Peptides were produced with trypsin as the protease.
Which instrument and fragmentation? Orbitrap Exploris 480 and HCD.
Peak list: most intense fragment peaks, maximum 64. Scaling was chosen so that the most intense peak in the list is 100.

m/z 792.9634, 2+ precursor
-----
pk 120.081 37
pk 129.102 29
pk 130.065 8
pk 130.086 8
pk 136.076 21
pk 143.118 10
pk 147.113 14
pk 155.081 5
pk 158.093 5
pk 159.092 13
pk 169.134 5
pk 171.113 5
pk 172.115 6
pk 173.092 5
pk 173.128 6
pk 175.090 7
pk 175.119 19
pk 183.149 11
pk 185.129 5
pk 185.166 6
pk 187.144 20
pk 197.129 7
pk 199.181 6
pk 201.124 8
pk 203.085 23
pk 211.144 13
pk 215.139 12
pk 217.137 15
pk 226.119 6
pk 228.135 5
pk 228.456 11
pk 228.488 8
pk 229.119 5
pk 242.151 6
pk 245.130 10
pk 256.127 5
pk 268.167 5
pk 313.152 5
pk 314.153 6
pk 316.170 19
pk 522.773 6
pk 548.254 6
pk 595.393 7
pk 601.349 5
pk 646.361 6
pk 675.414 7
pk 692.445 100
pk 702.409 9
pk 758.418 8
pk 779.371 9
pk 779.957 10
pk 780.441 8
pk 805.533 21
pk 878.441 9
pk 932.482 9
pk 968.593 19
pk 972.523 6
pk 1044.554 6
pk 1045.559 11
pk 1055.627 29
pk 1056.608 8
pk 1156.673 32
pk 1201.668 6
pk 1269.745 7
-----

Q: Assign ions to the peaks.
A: imm(Y) 136.076, y1-NH3 158.093, a2 175.090, y1 175.119, internal-LP-CO 183.149, internal-LT-CO 187.144, internal-LT-H2O 197.129, b2 203.085, internal-LP 211.144, internal-LT 215.139, internal-ML-CO 217.137, internal-ML 245.130, b3 316.170, y5 595.393, y6-NH3 675.414, y6 692.445, y7 805.533, y8 968.593, b9-H2O 972.523, y9 1055.627, y10 1156.673

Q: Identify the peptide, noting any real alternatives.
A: AMLLTSYLPPPLLR
Reliability: 0.99